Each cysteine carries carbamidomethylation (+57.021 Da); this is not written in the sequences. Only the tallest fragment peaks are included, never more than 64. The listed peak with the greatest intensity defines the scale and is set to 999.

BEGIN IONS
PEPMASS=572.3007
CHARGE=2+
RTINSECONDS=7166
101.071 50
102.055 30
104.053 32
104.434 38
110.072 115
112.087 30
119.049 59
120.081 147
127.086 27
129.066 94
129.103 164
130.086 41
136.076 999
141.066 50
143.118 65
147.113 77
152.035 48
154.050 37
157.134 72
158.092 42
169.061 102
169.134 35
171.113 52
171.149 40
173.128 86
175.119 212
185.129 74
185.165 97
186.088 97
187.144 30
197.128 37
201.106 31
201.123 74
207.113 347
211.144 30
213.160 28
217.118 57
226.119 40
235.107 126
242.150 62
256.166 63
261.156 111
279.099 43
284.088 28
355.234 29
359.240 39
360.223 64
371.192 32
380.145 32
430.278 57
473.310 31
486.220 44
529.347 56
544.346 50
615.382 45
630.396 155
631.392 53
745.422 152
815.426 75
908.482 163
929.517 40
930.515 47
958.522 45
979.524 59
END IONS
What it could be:
* GQDDLAAIVNK - 90%
Mods: none; Mass error: -5.5 ppm; Bonds covered: 7 of 10; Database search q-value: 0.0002; Protein: ABC transporter, substrate-binding protein, family 3 (L490_0438, A0ABR4R750); Residues: 230-240; Taxon: Bordetella bronchiseptica; Precursor neutral mass: 1142.587 Da; Residues the ladder does not order: G1-Q2, D3-L5
Marked peaks: immonium Q at 101.071 | y1-H2O at 129.103 | y1-NH3 at 130.086 | y1 at 147.113 | a2 at 158.092 | b2-NH3 at 169.061 | b2 at 186.088 | y2 at 261.156 | b3-NH3 at 284.088 | y3 at 360.223 | y4 at 473.310 | y5 at 544.346 | y6 at 615.382 | y9 at 958.522

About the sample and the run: Organism: Bordetella bronchiseptica. Recorded for this sample: material: cells; medium: Stainer-Scholte medium. The peptides come from proteins digested with trypsin. Acquisition was done on Q Exactive.